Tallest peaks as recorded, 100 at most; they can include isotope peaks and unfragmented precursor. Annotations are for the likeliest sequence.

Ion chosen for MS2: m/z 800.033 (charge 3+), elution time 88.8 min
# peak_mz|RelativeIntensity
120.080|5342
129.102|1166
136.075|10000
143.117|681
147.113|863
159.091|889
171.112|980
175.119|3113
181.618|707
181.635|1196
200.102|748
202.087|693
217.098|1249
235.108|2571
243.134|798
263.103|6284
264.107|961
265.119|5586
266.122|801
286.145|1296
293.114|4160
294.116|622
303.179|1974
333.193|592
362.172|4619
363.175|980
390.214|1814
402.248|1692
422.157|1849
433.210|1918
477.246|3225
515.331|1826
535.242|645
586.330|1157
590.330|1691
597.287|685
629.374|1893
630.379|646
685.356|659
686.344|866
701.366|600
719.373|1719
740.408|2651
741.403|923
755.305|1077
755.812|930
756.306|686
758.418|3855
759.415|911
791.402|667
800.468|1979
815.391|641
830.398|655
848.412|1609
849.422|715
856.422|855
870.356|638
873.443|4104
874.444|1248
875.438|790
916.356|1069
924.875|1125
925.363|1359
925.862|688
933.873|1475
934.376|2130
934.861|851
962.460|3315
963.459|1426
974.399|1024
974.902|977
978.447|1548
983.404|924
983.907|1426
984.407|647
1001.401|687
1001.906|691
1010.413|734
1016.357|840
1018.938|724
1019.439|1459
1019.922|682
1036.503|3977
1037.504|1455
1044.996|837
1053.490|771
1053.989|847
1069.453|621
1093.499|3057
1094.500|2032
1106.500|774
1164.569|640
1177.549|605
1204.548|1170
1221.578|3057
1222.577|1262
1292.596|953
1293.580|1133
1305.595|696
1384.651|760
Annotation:
* 129.102 = y1-H2O
* 136.075 = Y immonium
* 147.113 = y1
* 159.091 = W immonium
* 265.119 = a2
* 266.122 = a2 isotope
* 293.114 = b2
* 294.116 = b2 isotope
* 333.193 = y2
* 390.214 = y3
* 422.157 = b3
* 477.246 = y4
* 535.242 = b4
* 590.330 = y5
* 701.366 = y6-H2O
* 719.373 = y6
* 830.398 = y7-H2O
* 848.412 = y7
* 849.422 = y7 isotope
* 962.460 = y8
* 963.459 = y8 isotope
* 978.447 = b8
* 1053.490 = y18(2+)
* 1053.989 = y18(2+) isotope
* 1093.499 = y9
* 1094.500 = y9 isotope
* 1106.500 = b9
* 1177.549 = b10
* 1292.596 = y11
* 1305.595 = b11
Peptide matches:
1. YEELDKEAQAQMNEELSGWK [0.99]
PTMs: none | Monoisotopic mass: 2397.0795 Da | Explained intensity: 35% | Backbone bonds with an ion: 15 of 19 | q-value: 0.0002 | Measured neutral mass: 2397.077 Da | Residues whose order the peaks leave open: Y1-E2, D5-A8

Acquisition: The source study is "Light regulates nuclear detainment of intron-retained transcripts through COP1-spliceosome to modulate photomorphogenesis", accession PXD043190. Species: Arabidopsis thaliana. Conditions of this sample: genotype: DCS3 overexpression (HA tag); treatment: immunoprecipitation bait DCS3 (HA tag). Peptides were produced with trypsin as the protease. The measurements used Orbitrap Fusion as the mass spectrometer and HCD for fragmentation.